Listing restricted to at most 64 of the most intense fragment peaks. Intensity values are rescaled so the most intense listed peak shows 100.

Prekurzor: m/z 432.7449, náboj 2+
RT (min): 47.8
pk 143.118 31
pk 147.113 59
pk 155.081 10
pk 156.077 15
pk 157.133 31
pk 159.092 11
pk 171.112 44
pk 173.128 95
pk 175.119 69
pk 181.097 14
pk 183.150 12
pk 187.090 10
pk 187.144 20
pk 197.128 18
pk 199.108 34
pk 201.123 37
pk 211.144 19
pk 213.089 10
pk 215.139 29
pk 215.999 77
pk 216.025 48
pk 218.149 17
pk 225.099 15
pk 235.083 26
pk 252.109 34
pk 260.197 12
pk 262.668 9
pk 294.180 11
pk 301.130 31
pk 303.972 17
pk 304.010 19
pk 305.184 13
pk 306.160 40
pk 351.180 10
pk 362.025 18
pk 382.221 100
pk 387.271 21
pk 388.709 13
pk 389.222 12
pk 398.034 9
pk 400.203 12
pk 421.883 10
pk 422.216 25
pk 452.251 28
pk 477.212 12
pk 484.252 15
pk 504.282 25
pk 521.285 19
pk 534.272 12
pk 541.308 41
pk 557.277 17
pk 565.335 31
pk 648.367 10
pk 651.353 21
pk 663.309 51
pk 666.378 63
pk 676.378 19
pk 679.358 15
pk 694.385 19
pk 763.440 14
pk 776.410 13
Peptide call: TPTLFSAK 0.99
Molecular formula: C40H65N9O12
Error: -0.0 ppm
Share of listed intensity explained: 29%
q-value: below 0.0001
Measured neutral mass: 863.475 Da
Annotated peaks:
m/z 147.113: y1
m/z 218.149: y2
m/z 305.184: y3
m/z 452.251: y4
m/z 565.335: y5
m/z 666.378: y6
m/z 763.440: y7
m/z 382.221: y7++
m/z 199.108: b2
m/z 201.123: y2-NH3
m/z 648.367: y6-H2O
m/z 181.097: b2-H2O
m/z 171.112: a2
Probable co-eluting peptide: NHVAVPTHFFK, charge 3, m/z 432.90; its peaks: b2 252.109, y2 294.180, b3 351.180, b4 422.216, b5 521.285, y5 679.358, y6 776.410

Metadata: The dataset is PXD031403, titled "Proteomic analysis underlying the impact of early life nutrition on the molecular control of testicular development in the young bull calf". Derived from Bos taurus. Sample details: material: testes parenchyma. The proteins underwent trypsin digestion. Instrument: Q Exactive (fragmentation by HCD).